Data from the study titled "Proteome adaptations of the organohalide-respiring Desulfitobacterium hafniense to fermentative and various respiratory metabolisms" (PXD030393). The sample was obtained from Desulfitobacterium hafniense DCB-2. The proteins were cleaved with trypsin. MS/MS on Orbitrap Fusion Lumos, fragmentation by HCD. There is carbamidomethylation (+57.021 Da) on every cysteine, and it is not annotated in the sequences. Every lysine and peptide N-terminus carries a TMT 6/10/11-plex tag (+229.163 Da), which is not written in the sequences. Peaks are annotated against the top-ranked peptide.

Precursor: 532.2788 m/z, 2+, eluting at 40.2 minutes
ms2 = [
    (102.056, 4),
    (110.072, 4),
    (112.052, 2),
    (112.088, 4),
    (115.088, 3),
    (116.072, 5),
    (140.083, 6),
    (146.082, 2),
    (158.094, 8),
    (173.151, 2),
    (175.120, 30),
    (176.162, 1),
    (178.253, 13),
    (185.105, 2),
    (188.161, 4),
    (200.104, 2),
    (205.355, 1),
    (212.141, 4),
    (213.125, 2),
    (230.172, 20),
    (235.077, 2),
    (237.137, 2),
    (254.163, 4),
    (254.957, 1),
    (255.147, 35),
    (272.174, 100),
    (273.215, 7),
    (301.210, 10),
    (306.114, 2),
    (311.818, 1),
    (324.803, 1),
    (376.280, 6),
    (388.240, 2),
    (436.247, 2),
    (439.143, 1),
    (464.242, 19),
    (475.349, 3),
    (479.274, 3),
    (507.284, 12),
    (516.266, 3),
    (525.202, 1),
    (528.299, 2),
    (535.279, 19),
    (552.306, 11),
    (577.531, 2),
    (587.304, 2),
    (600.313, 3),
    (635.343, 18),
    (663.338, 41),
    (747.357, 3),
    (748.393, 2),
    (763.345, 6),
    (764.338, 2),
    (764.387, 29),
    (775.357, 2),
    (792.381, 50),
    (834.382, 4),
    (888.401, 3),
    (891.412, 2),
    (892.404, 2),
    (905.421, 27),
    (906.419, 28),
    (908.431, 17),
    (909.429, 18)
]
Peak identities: [(102.06, "Imm-E"), (112.09, "Imm-R-NH3"), (158.09, "y1-NH3"), (175.12, "y1"), (200.10, "int. AQ"), (230.17, "tag ion"), (235.08, "int. M(diox)A"), (254.16, "y2-H2O"), (255.15, "y2-NH3"), (272.17, "y2"), (273.22, "a1"), (301.21, "b1"), (436.25, "a2"), (464.24, "b2"), (507.28, "a3"), (535.28, "b3"), (600.31, "y5"), (635.34, "a4"), (663.34, "b4"), (763.35, "y6"), (764.39, "a5"), (775.36, "b5-NH3"), (792.38, "b5")]
Rank 1: AM(diox)AQEPR (high)
Modified residues: dioxidation on M2; Molecular formula: C40[13C]4H75N12[15N]O15S; Calculated mass: 1062.5331 Da; Precursor mass error: +9.4 ppm; Share of listed intensity explained: 68%; Bond coverage: 6 of 6; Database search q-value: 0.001; Protein: ABC transporter related (Dhaf_3252, B8G1L8); Residues: 153-159; Organism: Desulfitobacterium hafniense; Neutral mass: 1062.543 Da